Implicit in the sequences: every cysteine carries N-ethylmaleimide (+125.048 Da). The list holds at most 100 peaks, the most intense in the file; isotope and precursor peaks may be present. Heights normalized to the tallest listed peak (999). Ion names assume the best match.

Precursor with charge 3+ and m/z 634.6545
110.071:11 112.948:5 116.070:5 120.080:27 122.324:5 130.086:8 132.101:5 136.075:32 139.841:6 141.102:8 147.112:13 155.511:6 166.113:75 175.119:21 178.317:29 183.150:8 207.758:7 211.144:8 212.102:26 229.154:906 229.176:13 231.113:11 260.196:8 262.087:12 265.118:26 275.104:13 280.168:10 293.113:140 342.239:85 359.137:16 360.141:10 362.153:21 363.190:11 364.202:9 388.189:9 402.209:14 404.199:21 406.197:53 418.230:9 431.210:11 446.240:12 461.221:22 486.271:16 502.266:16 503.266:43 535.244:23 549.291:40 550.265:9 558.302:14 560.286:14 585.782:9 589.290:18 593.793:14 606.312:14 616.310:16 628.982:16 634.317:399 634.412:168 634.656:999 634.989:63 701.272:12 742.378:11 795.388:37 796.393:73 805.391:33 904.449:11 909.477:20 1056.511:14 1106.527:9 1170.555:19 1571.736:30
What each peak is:
y1	175.119
y2 2+	166.113
y3	446.240
y4 2+	280.168
y6 2+	418.230
y8 2+	549.291
y12 2+	742.378
b7	805.391
b8	904.449
b13	1571.736
precursor-NH3 3+	628.982
precursor 3+	634.656
imm F	120.080
imm Y	136.075
precursor 3+ isotope	634.989
Top candidate: FRDLASDVYFELDRR
Confidence: near certain, 99%
Also possible: none
PTMs: none | Precursor error: -0.8 ppm | Explained intensity: 36% | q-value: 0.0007 | Measured neutral mass: 1900.942 Da | Order not fixed by the main ion series: F1-D3, L4-D7, F10-E11

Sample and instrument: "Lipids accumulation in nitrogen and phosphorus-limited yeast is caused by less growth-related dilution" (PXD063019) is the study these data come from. The study covers Yarrowia lipolytica and Rhodotorula toruloides. Recorded for this sample: strain: IFO0880; material: cells; method: label-free data-dependent acquisition, Orbitrap Fusion Lumos. The peptides come from proteins digested with trypsin. The data were collected using HCD fragmentation.